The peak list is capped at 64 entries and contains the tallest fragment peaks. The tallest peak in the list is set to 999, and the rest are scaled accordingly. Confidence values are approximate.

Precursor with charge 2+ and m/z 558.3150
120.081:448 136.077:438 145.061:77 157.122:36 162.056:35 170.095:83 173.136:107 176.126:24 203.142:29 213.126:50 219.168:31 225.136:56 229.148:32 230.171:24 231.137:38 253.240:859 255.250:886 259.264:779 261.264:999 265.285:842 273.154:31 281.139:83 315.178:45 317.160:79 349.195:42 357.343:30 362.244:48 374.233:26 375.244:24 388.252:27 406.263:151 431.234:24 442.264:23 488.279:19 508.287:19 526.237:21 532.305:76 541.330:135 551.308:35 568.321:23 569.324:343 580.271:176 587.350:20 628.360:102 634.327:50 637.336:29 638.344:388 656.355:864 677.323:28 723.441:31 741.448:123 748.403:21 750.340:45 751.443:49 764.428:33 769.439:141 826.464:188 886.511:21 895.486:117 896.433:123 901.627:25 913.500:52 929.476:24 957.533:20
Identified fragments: 203.14 y2 +AL; 406.26 b1 +[TMTpro]-T; 569.32 b2 +Y; 656.36 b3 +S; 769.44 b4 +L; 826.46 b5 +G; 913.50 b6 +S; 442.26 y5-H2O; 551.31 b2-H2O; 638.34 b3-H2O; 751.44 b4-H2O; 895.49 b6-H2O; 541.33 a2; 628.36 a3; 741.45 a4; 136.08 immonium Y
Putative IDs:
* [TMTpro]-TYSLGSAL - 99%
Modifications: a TMTpro tag on the N-terminus | Formula: C44[13C]7H83N9[15N]2O16 | Monoisotopic mass: 1114.6195 Da | Error: -3.6 ppm | Cleavages seen: 6 of 7 | Protein: Vimentin (Vim, G3HHR3) | Position in protein: 37-44 | Protein's organism: Cricetulus griseus | Neutral mass: 1114.615 Da | Termini: one end was not made by the enzyme

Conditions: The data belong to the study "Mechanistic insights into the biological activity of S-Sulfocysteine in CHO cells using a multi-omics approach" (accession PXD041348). Sample origin: Cricetulus griseus. Sample conditions: run type: fraction series; strain: CHO-K1 GS; material: cells; extract: tryptic peptides, high pH reversed-phase fraction; fraction: fraction 2. Digestion: trypsin. The data come from timsTOF Pro.